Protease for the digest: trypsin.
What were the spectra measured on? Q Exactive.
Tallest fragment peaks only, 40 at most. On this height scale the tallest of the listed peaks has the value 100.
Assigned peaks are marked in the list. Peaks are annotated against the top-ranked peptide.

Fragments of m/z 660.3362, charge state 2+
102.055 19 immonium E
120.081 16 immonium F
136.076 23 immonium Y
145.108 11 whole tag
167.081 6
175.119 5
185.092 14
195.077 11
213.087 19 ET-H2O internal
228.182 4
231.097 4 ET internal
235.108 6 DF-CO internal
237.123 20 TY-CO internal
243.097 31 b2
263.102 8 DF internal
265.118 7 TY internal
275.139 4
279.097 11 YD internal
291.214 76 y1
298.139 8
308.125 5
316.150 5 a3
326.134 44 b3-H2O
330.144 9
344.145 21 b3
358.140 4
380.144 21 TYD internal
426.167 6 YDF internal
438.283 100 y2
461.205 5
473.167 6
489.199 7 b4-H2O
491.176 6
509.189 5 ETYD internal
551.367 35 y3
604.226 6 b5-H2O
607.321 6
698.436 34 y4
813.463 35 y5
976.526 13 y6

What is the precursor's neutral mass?
That works out to 1318.658 Da: (m/z − 1.00728) × 2.

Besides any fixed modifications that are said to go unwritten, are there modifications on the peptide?
Yes - acetylation on the N-terminus and an iTRAQ 4-plex tag on K9.

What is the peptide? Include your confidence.
[+42.0106]-AETYDFLFK[+144.1021]
Confidence in the match: secure

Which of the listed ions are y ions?
y1, y2, y3, y4, y5 and y6.

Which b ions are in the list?
b2 and b3.